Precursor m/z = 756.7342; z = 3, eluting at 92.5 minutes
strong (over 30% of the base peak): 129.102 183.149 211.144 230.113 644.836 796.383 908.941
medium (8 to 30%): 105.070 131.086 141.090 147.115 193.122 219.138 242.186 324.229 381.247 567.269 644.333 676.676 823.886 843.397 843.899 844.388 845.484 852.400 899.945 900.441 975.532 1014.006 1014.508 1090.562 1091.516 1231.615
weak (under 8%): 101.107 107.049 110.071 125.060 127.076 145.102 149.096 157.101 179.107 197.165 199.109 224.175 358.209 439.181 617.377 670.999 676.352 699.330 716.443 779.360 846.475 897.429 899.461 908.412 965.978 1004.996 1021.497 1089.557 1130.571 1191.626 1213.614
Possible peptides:
  KIPLLGPTLEDH(cam)TPPEDKPN	0.75
  KIPLLGPTLED(cam)HTPPEDKPN	0.05
  KIPLLGPTLE(cam)DHTPPEDKPN	0.05
Protein match: Cytochrome b-c1 complex subunit 10, mitochondrial (QCR10, P37299) | Position in protein: 58-77 | Protein's organism: Saccharomyces cerevisiae
Fragment ions for the first candidate: 230.11 = y2, 358.21 = y3, 699.33 = y6, 796.38 = y7, 897.43 = y8, 1091.52 = y9, 823.89 = y14++, 852.40 = y15++, 908.94 = y16++, 1014.01 = y18++, 242.19 = b2, 779.36 = y7-NH3, 843.40 = y15-H2O++, 1005.00 = y18-H2O++, 224.18 = b2-H2O, 101.11 = a1, 324.23 = IPL internal, 381.25 = PLLG internal, 439.18 = PPED internal, 110.07 = immonium H, 843.90 = y15-H2O++ iso1

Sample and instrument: The material is from Saccharomyces cerevisiae. Conditions of this sample: material: mitochondria. Proteolysis was carried out with trypsin. MS instrument: Orbitrap Exploris 480.